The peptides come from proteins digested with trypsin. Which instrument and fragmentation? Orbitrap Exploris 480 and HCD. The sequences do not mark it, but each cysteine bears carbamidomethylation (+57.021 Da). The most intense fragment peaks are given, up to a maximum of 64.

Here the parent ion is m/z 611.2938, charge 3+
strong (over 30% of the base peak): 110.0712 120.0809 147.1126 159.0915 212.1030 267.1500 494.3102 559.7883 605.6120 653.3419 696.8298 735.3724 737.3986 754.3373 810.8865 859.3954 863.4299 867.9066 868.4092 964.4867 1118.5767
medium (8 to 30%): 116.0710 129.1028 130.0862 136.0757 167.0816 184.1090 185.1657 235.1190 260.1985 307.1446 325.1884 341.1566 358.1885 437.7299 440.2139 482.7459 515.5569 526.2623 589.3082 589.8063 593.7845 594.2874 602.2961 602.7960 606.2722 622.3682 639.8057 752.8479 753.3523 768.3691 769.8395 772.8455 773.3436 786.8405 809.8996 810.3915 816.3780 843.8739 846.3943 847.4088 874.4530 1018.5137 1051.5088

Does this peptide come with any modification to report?
Nope.

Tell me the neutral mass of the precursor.
1830.860 Da, found by subtracting 1.00728 from the m/z and multiplying the difference by 3.

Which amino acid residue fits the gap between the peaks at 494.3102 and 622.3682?
The residue mass of glutamine (Q) is 128.0586, which matches the gap of 128.0580.

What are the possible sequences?
PNLDNCPFHDQPHLK, probability 99%

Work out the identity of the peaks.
[(212.1030, "b2"), (120.0809, "imm F"), (868.4092, "y14++ isotope"), (810.8865, "y13++"), (867.9066, "y14++"), (754.3373, "y12++"), (1118.5767, "y9"), (605.6120, "precursor-NH3+++"), (737.3986, "y6"), (147.1126, "y1"), (859.3954, "y14-NH3++"), (110.0712, "imm H"), (559.7883, "y9++"), (696.8298, "y11++"), (494.3102, "y4"), (874.4530, "y7"), (129.1028, "y1-H2O"), (184.1090, "a2"), (260.1985, "y2"), (639.8057, "y10++"), (622.3682, "y5"), (130.0862, "y1-NH3"), (437.7299, "y7++"), (786.8405, "b13++"), (235.1190, "internal PH"), (325.1884, "b3"), (440.2139, "b4")]

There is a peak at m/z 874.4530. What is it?
m/z 874.4530 is due to y7, that is, the last 7 residues (HDQPHLK), charge 1+.